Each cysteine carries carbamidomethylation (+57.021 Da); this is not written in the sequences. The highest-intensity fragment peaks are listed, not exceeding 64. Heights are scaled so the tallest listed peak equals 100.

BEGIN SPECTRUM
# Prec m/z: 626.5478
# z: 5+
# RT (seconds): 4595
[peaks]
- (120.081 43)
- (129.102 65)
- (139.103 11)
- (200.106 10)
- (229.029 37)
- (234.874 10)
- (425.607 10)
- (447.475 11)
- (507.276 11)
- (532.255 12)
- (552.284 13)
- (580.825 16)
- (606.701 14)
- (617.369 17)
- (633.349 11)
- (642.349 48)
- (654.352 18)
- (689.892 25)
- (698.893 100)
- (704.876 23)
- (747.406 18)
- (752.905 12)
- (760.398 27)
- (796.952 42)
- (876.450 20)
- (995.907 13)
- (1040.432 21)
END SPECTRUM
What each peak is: 698.893 b12++, 642.349 b11++, 120.081 imm F, 796.952 b14++, 760.398 y14-NH3++, 689.892 b12-H2O++, 704.876 y13++, 747.406 b13++, 654.352 y12++, 580.825 y11++, 633.349 b11-H2O++
Shortlist:
#1 KLLEGEENRITIPVQTFSNLQIRGGKST (90%)
Modifications: none; Elemental formula: C136H230N40O44; Calculated monoisotopic mass: 3127.6990 Da; Matched intensity: 57%; Cleavages seen: 7 of 27; Source protein: Isoform 2 of Glial fibrillary acidic protein (GFAP, P14136-3); Residues: 368-395; Protein's organism: Homo sapiens; Stretches of unproven order: K1-T11, S18-T28

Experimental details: Sample from Homo sapiens. Sample conditions: material: frontal cortex; clinical group: Alzheimer's disease. Cleavage enzyme: Lys-N. Fragment spectra were generated by HCD and measured on Orbitrap Eclipse.